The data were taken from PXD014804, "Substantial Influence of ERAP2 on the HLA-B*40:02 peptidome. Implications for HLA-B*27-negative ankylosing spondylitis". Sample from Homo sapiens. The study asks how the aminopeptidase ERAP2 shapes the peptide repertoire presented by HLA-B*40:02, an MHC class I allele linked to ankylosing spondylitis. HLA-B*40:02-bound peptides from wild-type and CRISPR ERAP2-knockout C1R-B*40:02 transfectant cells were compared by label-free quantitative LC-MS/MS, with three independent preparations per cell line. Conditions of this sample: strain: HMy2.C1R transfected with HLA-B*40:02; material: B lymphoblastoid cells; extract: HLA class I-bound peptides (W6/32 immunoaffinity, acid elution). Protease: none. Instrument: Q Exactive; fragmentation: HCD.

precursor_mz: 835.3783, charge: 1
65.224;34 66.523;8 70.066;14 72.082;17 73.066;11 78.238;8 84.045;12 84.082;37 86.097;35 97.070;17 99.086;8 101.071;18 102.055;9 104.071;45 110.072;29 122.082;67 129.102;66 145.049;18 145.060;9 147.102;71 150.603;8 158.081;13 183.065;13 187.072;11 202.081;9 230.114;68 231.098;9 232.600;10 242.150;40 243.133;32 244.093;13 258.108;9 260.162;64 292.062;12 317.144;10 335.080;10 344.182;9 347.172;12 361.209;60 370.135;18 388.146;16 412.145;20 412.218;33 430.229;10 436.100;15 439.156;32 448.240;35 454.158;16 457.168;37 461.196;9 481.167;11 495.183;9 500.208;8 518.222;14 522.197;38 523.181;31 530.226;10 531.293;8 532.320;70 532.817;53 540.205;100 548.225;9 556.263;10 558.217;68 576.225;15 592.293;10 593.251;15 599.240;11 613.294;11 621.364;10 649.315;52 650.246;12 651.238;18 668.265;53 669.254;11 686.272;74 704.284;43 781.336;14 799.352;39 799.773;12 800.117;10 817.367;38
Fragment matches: 260.162 [y2 +QL]; 361.209 [y3 +T]; 448.240 [y4 +S]; 592.293 [y6 +GS]; 649.315 [y7 +G]; 187.072 [b2 +GE]; 244.093 [b3 +G]; 388.146 [b5 +GS]; 576.225 [b7 +ST]; 704.284 [b8 +Q]; 242.150 [y2-H2O]; 430.229 [y4-H2O]; 370.135 [b5-H2O]; 457.168 [b6-H2O]; 558.217 [b7-H2O]; 686.272 [b8-H2O]; 817.367 [parent-H2O]; 202.081 [int. GGS]; 317.144 [int. STQ]; 84.045 [imm. E-H2O]; 86.097 [imm. L/I]; 101.071 [imm. Q]; 102.055 [imm. E]
First choice: GEGGSSTQL
Reliability: 99%
Elemental formula: C32H54N10O16 | Calculated monoisotopic mass: 834.3719 Da | Error: -1.1 ppm | Bond coverage: 6 of 8 | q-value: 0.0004 | Organism: Homo sapiens | Neutral mass: 834.371 Da | Residues the ladder does not order: G1-E2, G4-S5